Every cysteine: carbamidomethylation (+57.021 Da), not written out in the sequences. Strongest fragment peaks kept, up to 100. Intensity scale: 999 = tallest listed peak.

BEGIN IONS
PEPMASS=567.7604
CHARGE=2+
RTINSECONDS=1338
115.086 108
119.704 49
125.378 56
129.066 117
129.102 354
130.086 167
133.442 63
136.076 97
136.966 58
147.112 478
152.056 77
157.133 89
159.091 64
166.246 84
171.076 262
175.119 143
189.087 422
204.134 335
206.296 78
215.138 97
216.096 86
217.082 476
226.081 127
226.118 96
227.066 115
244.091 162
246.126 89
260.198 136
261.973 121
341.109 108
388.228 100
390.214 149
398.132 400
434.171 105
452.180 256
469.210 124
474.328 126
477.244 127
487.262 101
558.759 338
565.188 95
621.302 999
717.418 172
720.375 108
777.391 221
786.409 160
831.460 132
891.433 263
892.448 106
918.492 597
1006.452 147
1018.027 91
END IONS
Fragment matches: y1 +K (147.112), y2 +G (204.134), y3 +W (390.214), y4 +S (477.244), y6 +GS (621.302), y7 +V (720.375), y8 +G (777.391), y9 +N (891.433), y10 +D (1006.452), b2 +QD (244.091), y1-H2O (129.102), y1-NH3 (130.086), b2-H2O (226.081), b2-NH3 (227.066), b3-NH3 (341.109), b4-NH3 (398.132), a2 (216.096), parent-H2O 2+ (558.759), immonium W (159.091)
Ranking:
- QDNGVGSSWGK: 99%
Modifications: none
Explained intensity: 49%
Cleavages seen: 9 of 10
Neutral mass: 1133.506 Da
Likely interfering peptide: TDSNDQTLIK/2 at m/z 567.78, with b2 (217.082), y2 (260.198), y4 (474.328), y6 (717.418), y7 (831.460), y8 (918.492)

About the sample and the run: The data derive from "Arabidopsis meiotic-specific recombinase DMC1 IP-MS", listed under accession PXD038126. Sample origin: Arabidopsis thaliana. Sample conditions: treatment: anti-FLAG immunoprecipitation. Digested with trypsin. Fragmentation by HCD; spectra measured on Orbitrap Fusion Lumos.